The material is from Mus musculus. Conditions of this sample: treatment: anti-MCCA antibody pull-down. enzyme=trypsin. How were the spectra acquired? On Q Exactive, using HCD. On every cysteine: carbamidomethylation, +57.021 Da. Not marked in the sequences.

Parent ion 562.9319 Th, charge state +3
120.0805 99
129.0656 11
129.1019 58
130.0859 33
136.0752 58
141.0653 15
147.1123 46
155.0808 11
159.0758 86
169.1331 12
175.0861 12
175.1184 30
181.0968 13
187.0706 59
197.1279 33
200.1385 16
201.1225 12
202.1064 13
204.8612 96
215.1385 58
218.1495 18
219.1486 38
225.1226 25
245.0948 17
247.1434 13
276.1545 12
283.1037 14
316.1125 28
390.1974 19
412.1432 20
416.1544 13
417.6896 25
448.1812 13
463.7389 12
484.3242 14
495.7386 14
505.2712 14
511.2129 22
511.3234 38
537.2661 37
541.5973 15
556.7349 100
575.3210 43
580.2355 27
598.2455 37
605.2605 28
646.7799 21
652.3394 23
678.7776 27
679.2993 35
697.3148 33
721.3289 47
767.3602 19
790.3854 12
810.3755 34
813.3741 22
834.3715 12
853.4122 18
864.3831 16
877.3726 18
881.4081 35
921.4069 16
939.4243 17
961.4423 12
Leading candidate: QGDEVS(-h2o)VHYDPM(ox)IAK (prob. 0.35); QGDE(-h2o)VSVHYDPM(ox)IAK (prob. 0.25); QGD(-h2o)EVSVHYDPM(ox)IAK (prob. 0.25); another sequence or form (prob. 0.15)
These differ only in where the modification sits.
Protein: Methylcrotonoyl-CoA carboxylase subunit alpha, mitochondrial (Mccc1, Q99MR8); Organism: Mus musculus; Precursor neutral mass: 1685.774 Da
Fragment assignments, taking the likeliest candidate: 129.1019 -> y1-H2O+; 130.0859 -> y1-NH3+; 136.0752 -> Y immonium; 147.1123 -> y1+; 200.1385 -> y2-H2O+; 201.1225 -> y2-NH3+; 218.1495 -> y2+; 283.1037 -> b3-H2O+; 412.1432 -> b4-H2O+; 416.1544 -> internal HYD; 417.6896 -> b8++; 463.7389 -> y8-CH4SO++; 495.7386 -> y8++; 511.2129 -> b5-H2O+; 511.3234 -> y5-CH4SO+; 541.5973 -> precursor-CH4SO+++; 556.7349 -> b10++; 575.3210 -> y5+; 580.2355 -> b6-H2O+; 598.2455 -> b6+; 605.2605 -> b11++; 678.7776 -> b12++; 679.2993 -> b7-H2O+; 697.3148 -> b7+; 834.3715 -> b8+; 853.4122 -> y7+